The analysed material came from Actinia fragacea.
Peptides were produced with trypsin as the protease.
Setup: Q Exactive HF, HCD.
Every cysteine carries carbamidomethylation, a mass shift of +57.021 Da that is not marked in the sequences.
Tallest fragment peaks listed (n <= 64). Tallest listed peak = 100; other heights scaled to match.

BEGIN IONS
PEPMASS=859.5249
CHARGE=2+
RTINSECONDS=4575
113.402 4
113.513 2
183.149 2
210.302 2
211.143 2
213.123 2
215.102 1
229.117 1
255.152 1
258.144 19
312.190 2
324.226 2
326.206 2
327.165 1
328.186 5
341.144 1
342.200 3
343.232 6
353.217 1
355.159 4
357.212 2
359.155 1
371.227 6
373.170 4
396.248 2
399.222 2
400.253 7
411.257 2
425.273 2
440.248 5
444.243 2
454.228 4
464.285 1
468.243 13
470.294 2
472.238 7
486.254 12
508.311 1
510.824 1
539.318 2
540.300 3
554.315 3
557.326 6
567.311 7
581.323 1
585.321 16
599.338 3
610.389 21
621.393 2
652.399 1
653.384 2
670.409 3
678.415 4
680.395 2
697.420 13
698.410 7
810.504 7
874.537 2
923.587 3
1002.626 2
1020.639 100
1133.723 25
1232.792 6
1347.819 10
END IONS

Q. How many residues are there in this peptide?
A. 17 residues.

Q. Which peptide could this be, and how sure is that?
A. SGLLDVLPILSPLGPVK
Assignment confidence: 99%

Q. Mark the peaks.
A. y10 1020.639 | y11 1133.723 | y6 610.389 | b3 258.144 | b6 585.321 | b5-H2O 468.243 | y7 697.420 | b5 486.254 | y13 1347.819 | y8 810.504 | y4 400.253 | b6-H2O 567.311 | b7 698.410 | a6 557.326 | y12 1232.792 | b4 371.227 | y3 343.232 | int LDV 328.186 | int LLD 342.200 | a7 670.409 | y9 923.587 | int PILS 411.257 | b7-H2O 680.395 | int GLLD 399.222 | int LP 211.143 | y3-NH3 326.206 | int LPI 324.226 | int PILSPL 621.393 | int LP-CO 183.149 | y10-H2O 1002.626 | int PLGPV 464.285 | int LD 229.117 | int PILSP 508.311 | y10²⁺ 510.824 | b4-H2O 353.217 | int DV 215.102